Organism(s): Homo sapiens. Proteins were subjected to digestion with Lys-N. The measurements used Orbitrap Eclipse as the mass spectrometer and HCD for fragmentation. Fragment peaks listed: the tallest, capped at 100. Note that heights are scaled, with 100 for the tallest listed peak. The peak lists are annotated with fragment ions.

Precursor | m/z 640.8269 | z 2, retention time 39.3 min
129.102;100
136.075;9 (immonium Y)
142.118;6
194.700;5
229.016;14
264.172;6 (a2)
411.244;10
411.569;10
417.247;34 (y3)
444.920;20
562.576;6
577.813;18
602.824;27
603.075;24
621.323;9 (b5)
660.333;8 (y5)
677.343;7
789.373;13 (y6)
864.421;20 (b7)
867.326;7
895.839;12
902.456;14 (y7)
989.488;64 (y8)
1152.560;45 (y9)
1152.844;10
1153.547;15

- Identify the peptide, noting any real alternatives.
  KYSLEQDIRE, probability 0.99

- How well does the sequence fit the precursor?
  Expected m/z 640.8277; deviation -1.2 ppm.

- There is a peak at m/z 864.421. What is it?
  The peak at m/z 864.421 is assigned to b7, which represents the first 7 residues (KYSLEQD), charge 1+.

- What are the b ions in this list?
  b5 and b7.